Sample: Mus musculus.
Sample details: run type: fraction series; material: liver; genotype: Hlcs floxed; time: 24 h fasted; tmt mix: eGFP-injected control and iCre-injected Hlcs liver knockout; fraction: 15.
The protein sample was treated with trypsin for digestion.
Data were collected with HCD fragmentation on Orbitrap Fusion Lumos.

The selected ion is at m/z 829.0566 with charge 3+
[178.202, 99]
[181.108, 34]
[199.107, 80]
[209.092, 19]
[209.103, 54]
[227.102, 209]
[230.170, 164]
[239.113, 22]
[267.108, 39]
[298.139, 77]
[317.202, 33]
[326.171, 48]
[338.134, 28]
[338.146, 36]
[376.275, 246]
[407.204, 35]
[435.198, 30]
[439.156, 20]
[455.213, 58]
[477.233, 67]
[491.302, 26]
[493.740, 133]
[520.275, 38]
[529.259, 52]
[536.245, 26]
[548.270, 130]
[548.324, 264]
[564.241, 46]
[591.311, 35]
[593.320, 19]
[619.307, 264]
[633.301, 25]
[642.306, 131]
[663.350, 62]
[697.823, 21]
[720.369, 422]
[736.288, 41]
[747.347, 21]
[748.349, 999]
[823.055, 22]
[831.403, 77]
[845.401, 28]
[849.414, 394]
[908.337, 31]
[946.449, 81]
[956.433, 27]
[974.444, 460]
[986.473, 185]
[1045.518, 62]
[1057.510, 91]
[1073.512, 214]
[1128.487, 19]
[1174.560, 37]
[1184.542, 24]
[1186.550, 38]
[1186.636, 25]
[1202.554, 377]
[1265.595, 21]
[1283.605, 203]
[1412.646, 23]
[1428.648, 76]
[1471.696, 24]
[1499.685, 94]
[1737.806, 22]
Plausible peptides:
* (+229.16)-SC(+57.02)AAEPEVEPEAHEGDGDK(+229.16) | near certain, 99%
Formula: C97[13C]8H163N25[15N]2O40S
Monoisotopic mass: 2484.1480 Da
Error: -0.0 ppm
Matched intensity: 95%
Backbone bonds with an ion: 18 of 18
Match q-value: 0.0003
Protein match: Hepatoma-derived growth factor (Hdgf, P51859)
Location: 107-125
Organism: Mus musculus
Assignments:
[178.202, 99] <?>
[181.108, 34] <int AH-CO>
[199.107, 80] <int EP-CO>
[209.092, 19] <int EP-H2O>
[209.103, 54] <int AH>
[227.102, 209] <int EP>
[230.170, 164] <cleaved tag>
[239.113, 22] <int HE-CO>
[267.108, 39] <int HE>
[298.139, 77] <int AEP>
[317.202, 33] <b1>
[326.171, 48] <int PEV>
[338.134, 28] <?>
[338.146, 36] <int EAH>
[376.275, 246] <y1>
[407.204, 35] <?>
[435.198, 30] <int PEAH>
[439.156, 20] <int HEGD>
[455.213, 58] <int EPEV>
[477.233, 67] <b2>
[491.302, 26] <y2>
[493.740, 133] <y7^2>
[520.275, 38] <a3>
[529.259, 52] <y8^2>
[536.245, 26] <?>
[548.270, 130] <b3>
[548.324, 264] <y3>
[564.241, 46] <int PEAHE>
[591.311, 35] <a4>
[593.320, 19] <?>
[619.307, 264] <b4>
[633.301, 25] <y10-H2O^2>
[642.306, 131] <y10^2>
[663.350, 62] <y4>
[697.823, 21] <y11-H2O^2>
[720.369, 422] <y5>
[736.288, 41] <?>
[747.347, 21] <?>
[748.349, 999] <b5>
[823.055, 22] <parent-H2O^3>
[831.403, 77] <y6-H2O>
[845.401, 28] <b6>
[849.414, 394] <y6>
[908.337, 31] <?>
[946.449, 81] <a7>
[956.433, 27] <b7-H2O>
[974.444, 460] <b7>
[986.473, 185] <y7>
[1045.518, 62] <a8>
[1057.510, 91] <y8>
[1073.512, 214] <b8>
[1128.487, 19] <?>
[1174.560, 37] <a9>
[1184.542, 24] <b9-H2O>
[1186.550, 38] <y9>
[1186.636, 25] <?>
[1202.554, 377] <b9>
[1265.595, 21] <y10-H2O>
[1283.605, 203] <y10>
[1412.646, 23] <y11>
[1428.648, 76] <b11>
[1471.696, 24] <a12>
[1499.685, 94] <b12>
[1737.806, 22] <y14>